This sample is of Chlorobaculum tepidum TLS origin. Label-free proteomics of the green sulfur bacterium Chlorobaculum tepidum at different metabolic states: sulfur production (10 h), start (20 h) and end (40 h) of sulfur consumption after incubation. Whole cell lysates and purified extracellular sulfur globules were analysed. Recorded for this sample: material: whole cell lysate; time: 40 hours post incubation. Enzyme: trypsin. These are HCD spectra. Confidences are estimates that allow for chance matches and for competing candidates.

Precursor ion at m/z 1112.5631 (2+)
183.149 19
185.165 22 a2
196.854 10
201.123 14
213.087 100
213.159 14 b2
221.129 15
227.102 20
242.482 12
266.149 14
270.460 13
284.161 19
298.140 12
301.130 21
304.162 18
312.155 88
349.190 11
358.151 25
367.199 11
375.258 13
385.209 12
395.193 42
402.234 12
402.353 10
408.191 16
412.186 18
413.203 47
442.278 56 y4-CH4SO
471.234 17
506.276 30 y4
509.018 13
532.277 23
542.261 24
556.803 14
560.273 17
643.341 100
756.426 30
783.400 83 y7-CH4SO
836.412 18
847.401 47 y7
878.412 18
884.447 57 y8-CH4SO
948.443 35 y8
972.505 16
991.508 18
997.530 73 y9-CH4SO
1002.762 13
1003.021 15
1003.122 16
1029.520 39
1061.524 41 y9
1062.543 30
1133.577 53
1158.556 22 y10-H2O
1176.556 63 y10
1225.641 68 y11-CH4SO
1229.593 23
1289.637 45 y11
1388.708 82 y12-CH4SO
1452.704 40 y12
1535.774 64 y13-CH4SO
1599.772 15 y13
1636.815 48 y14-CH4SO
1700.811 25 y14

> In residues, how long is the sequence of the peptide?
It has 19 residues.

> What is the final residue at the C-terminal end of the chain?
Arginine, i.e. R.

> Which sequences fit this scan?
#1 LVPDVTFYLDLTPEDALM[Oxidation]R, very strong

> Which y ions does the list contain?
y4, y7, y8, y9, y10, y11, y12, y13 and y14.

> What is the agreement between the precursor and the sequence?
The theoretical value, m/z 1112.5639, yields a relative error of -0.8 ppm.